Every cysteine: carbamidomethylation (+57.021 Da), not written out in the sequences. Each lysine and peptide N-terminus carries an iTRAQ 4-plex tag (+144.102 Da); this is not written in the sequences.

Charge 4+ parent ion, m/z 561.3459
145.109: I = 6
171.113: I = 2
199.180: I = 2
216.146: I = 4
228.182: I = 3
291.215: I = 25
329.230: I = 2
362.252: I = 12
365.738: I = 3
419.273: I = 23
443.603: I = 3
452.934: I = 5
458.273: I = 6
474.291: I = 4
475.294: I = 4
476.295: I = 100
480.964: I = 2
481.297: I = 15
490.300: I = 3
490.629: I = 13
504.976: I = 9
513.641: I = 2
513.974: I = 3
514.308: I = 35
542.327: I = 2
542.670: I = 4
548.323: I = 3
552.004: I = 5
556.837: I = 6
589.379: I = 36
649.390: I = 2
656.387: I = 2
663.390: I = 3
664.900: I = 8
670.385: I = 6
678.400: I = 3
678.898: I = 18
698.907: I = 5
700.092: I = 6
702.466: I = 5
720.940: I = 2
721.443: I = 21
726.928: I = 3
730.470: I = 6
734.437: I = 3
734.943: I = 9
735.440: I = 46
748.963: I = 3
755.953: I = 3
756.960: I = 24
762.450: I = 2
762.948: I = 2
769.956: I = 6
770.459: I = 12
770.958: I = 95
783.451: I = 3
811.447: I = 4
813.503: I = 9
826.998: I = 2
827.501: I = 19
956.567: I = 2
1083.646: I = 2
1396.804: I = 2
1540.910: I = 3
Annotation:
145.109,cleaved tag
171.113,LG internal
216.146,b1
291.215,y1
329.230,b2
362.252,y2
365.738,b4²⁺
419.273,y3
452.934,b9³⁺
458.273,b3
476.295,y4
490.629,b10³⁺
504.976,y13³⁺
514.308,b11³⁺
548.323,b7-NH3²⁺
552.004,b12³⁺
556.837,b7²⁺
589.379,y5
670.385,b9-NH3²⁺
678.898,b9²⁺
702.466,y6
726.928,b10-NH3²⁺
730.470,b4
735.440,b10²⁺
756.960,y13²⁺
762.450,b11-NH3²⁺
762.948,b11-NH3²⁺ isotope
770.958,b11²⁺
827.501,b12²⁺
956.567,b6
1540.910,b11
Possible peptides:
  ALEKPERPFLAILGGAK, probability 0.99
Modified residues: only the fixed ones
Molecular formula: C96[13C]9H176N25[15N]3O25
Theoretical neutral mass: 2241.3574 Da
Precursor error: -1.3 ppm
Protein: Phosphoglycerate kinase 2 (Pgk2, P09041)
Protein positions: 200-216
Precursor neutral mass: 2241.354 Da

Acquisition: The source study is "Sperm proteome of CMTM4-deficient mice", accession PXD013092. Taxon: Mus musculus. Peptides were produced with trypsin as the protease. Mass spectrometer used: Q Exactive.